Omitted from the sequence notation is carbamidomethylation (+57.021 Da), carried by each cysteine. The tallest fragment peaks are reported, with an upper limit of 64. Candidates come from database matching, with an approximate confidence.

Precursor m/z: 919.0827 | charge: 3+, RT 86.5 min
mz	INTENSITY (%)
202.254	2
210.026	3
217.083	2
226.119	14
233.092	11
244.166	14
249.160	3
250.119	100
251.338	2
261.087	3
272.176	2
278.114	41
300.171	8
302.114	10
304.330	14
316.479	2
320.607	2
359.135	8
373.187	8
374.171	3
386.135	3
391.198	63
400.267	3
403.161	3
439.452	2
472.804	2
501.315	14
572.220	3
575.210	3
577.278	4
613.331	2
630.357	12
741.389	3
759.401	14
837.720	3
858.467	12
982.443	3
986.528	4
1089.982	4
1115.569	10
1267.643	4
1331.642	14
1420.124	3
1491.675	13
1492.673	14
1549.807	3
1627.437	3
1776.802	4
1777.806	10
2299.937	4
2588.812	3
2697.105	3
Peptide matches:
#1 NYLWTDWGDLCSEEQVEETRPK (firm, 99%)
Calculated mass: 2754.2232 Da; Error: +1.1 ppm; Share of listed intensity explained: 79%
Marked peaks:
mz,ion
244.166,y2
400.267,y3
501.315,y4
630.357,y5
759.401,y6
858.467,y7
986.528,y8
1115.569,y9
1331.642,y11
1491.675,y12
1776.802,y15
1089.982,y18²⁺
278.114,b2
391.198,b3
577.278,b4
613.331,y5-NH3
741.389,y6-H2O
261.087,b2-NH3
373.187,b3-H2O
374.171,b3-NH3
250.119,a2
217.083,TD internal
272.176,LW-CO internal
300.171,LW internal
302.114,DW internal
359.135,DWG internal
403.161,WTD internal
1492.673,y12 isotope

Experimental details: The digest was prepared with trypsin. What were the spectra measured on? Q Exactive.